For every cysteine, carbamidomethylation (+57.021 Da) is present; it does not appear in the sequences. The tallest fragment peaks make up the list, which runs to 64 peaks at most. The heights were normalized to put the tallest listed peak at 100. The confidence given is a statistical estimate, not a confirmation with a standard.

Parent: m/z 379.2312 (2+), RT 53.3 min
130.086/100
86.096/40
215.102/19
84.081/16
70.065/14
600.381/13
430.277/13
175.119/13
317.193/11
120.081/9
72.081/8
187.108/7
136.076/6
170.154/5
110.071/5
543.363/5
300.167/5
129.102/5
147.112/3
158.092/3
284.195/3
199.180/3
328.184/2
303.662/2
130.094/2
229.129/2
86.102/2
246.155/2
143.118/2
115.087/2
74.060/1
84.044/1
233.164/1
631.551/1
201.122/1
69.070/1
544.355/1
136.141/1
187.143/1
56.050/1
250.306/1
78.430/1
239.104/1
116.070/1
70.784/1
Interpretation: VDLIAAR
How sure: 0.98
Elemental formula: C33H60N10O10; Intensity explained: 38%; Backbone bonds with an ion: 5 of 6; Protein: Aminopeptidase (CELE_Y67D8C.9, H2L0M5); Location: 440-446; Organism: Caenorhabditis elegans; Precursor neutral mass: 756.448 Da
Fragment assignments: 86.096 L/I immonium | 215.102 b2+ | 430.277 y4+ | 175.119 y1+ | 317.193 y3+ | 72.081 V immonium | 187.108 a2+ | 543.363 y5+ | 300.167 y3-NH3+ | 158.092 y1-NH3+ | 328.184 b3+ | 229.129 y2-NH3+ | 246.155 y2+

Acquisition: The study's record names Caenorhabditis elegans and Homo sapiens. The proteins were cleaved with trypsin. Fragmentation was carried out by HCD, with Q Exactive HF as the instrument.